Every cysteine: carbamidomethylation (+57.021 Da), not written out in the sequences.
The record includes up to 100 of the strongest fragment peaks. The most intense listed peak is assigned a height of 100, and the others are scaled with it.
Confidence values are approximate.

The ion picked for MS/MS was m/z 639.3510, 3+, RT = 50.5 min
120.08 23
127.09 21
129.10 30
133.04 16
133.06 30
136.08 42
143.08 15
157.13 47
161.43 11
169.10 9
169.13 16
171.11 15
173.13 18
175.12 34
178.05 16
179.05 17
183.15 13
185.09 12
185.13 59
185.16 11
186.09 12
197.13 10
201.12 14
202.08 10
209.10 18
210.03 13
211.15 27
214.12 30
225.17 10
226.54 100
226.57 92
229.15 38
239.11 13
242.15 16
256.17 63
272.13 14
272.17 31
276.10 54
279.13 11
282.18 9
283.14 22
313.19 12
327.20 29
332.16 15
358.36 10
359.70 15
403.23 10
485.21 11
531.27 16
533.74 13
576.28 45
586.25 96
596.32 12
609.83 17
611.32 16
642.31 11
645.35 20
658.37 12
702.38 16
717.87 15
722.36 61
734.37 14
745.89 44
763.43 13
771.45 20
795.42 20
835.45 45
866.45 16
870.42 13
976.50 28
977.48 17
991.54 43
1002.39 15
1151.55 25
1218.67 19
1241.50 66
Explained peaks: 175.12 y(1) | 722.36 y(7) | 835.45 y(8) | 991.54 y(10) | 1218.67 y(13) | 609.83 y(13)^2 | 645.35 y(14)^2 | 702.38 y(15)^2 | 745.89 y(16)^2 | 795.42 y(17)^2 | 866.45 y(19)^2 | 185.13 b(2) | 256.17 b(3) | 327.20 b(4) | 658.37 y(7)-CH4SO | 771.45 y(8)-CH4SO | 763.43 y(17)-CH4SO^2 | 157.13 a(2) | 186.09 int(AGG) | 202.08 int(GSG) | 214.12 int(AAA) | 242.15 int(AAV) | 276.10 int(GAM(ox)) | 313.19 int(AAAV)
Possible identities:
#1 LAAAVSNAGGLGVIGSGAM(ox)KR, probability 0.99
Molecular formula: C80H142N26O26S | Calculated monoisotopic mass: 1915.0309 Da | Bonds covered: 11 of 20 | Precursor neutral mass: 1915.031 Da | Residues the ladder does not order: L1-A2, G9-L11, G12-V13, G15-K20

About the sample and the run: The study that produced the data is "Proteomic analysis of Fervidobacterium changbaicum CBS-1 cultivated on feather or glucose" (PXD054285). The sample is from Fervidobacterium changbaicum. Sample details: strain: CBS-1; genome: CP026721. Proteolysis was carried out with trypsin. Recorded on Orbitrap Exploris 480.